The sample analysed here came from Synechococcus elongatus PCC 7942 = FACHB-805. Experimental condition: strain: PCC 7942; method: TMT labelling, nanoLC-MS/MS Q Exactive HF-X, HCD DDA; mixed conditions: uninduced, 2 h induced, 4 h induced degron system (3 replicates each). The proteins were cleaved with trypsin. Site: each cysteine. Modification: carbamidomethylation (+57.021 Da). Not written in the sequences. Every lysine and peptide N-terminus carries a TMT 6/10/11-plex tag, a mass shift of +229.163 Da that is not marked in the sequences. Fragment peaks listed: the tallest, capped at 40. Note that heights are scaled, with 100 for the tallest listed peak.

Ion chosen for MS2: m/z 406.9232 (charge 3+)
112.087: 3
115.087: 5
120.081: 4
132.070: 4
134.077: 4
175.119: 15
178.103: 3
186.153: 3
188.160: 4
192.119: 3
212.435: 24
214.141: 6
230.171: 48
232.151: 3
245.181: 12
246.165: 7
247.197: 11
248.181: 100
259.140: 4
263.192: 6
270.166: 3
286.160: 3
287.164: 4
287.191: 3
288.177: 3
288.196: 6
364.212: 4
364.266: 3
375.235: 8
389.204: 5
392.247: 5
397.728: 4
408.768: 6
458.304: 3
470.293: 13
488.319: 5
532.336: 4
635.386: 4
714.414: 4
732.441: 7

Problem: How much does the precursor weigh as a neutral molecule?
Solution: 1217.748 Da. Working: subtract the proton mass 1.00728 from the m/z, then multiply by 3.

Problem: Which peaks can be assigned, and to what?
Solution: imm R-NH3 112.087; imm F 120.081; y1 175.119; whole tag 230.171; y2-NH3 259.140; y3 375.235; b2-NH3 470.293; y4 488.319; y5 635.386; b4-NH3 714.414; y6 732.441

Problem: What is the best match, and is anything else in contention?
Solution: TRPFIVTR, 99%

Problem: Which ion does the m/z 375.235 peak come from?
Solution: m/z 375.235, ion y3, the last 3 residues (VTR), charge 1+.

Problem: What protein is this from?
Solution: Outer envelope membrane protein (Synpcc7942_0928, Q31PR1), residues 297 to 304; the same sequence is also encoded elsewhere (other genes: 1).

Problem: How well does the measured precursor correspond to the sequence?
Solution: The calculated value is m/z 406.9222, and the resulting error is +2.5 ppm.